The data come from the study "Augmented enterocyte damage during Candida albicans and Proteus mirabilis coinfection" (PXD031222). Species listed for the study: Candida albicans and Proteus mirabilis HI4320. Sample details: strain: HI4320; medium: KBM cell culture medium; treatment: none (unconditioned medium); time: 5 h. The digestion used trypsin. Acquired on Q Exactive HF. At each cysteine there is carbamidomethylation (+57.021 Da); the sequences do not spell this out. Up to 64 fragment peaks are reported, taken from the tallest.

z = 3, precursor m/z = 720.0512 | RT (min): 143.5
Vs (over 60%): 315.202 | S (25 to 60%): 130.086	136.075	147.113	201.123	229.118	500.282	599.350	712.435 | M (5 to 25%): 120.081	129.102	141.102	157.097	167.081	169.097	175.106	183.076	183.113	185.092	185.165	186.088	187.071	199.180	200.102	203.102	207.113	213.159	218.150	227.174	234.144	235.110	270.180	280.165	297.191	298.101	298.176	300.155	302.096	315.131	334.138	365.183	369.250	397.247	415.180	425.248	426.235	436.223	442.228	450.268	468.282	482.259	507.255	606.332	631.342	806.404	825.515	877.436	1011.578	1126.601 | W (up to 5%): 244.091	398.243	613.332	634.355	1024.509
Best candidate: TTPSIVAYAQDGEILVGQPAK [0.99]
Elemental formula: C96H156N24O32
Calculated monoisotopic mass: 2157.1317 Da
Precursor error: +0.0 ppm
Explained intensity: 69%
From protein: Chaperone protein DnaK (dnaK, B4F2V5)
Location: 35-55
Organism: Proteus mirabilis
Precursor neutral mass: 2157.132 Da
Explained peaks:
* 315.202 = y3
* 500.282 = y5
* 130.086 = y1-NH3
* 201.123 = y2-NH3
* 136.075 = imm Y
* 712.435 = y7
* 147.113 = y1
* 298.176 = y3-NH3
* 129.102 = y1-H2O
* 185.092 = b2-H2O
* 175.106 = a2
* 218.150 = y2
* 157.097 = int VG
* 397.247 = int PSIV
* 300.155 = b3
* 302.096 = int DGE
* 468.282 = int PSIVA
* 631.342 = int PSIVAY
* 185.165 = int IV-CO
* 169.097 = int PA
* 203.102 = b2
* 426.235 = y4-NH3
* 200.102 = int AQ
* 825.515 = y8
* 187.071 = int GE
* 213.159 = int IV
* 141.102 = int PA-CO
* 199.180 = int IL-CO
* 425.248 = y4-H2O
* 270.180 = int LVG
* 315.131 = int AQD
* 1126.601 = y11
* 1011.578 = y10
* 297.191 = y3-H2O
* 186.088 = int GQ
* 227.174 = int IL
* 482.259 = b5-H2O
* 244.091 = int QD
Probable second peptide in the scan: VEADFAAEVAAMSK, 2+, precursor 719.85. Ions: b2 229.118, y2 234.144, y3 365.183, b4 415.180, y4 436.223, y5 507.255, y8 806.404, y10 1024.509